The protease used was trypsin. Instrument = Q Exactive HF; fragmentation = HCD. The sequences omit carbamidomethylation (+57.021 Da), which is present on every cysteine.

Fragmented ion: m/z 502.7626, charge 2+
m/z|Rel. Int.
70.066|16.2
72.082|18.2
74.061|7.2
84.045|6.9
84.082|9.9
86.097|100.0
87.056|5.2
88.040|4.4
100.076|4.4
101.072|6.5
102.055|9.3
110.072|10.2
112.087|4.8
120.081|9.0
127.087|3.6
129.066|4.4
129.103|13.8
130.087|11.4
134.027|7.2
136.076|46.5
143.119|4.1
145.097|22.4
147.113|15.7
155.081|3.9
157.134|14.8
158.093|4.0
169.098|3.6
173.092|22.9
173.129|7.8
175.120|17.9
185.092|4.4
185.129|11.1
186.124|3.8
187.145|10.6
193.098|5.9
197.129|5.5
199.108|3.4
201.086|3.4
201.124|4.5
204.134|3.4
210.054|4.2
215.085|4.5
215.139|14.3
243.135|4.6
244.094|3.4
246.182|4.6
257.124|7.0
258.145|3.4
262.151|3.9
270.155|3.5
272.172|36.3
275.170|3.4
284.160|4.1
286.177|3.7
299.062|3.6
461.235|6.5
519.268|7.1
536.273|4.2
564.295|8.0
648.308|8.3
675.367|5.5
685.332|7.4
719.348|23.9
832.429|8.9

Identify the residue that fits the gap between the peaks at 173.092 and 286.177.
Subtraction gives 113.085, which matches the residue mass of leucine or isoleucine (L/I) (113.084).

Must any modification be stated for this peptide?
None.

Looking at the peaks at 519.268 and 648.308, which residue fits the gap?
Measured gap 129.040 versus residue mass 129.043: a match to glutamate (E).

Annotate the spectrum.
a1: 74.06
E-H2O immonium: 84.05
L/I immonium: 86.10
E immonium: 102.06
R-NH3 immonium: 112.09
a2: 145.10
b2-H2O: 155.08
y1-NH3: 158.09
b2: 173.09
y1: 175.12
y2: 262.15
b3: 286.18
y4: 519.27
y5: 648.31
y6: 719.35
y7: 832.43

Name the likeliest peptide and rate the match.
TAIAEAWSR - secure, 99%

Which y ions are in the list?
y1, y2, y4, y5, y6 and y7.

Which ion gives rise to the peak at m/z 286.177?
For m/z 286.177, the assignment is b3: the first 3 residues (TAI), charge 1+.

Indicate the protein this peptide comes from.
Tubulin alpha-2 chain (tba-2, P34690, Caenorhabditis elegans), residues 380 to 388 (shared; other genes: 3).

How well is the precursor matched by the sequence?
The computed m/z is 502.7616; the error is therefore +1.9 ppm.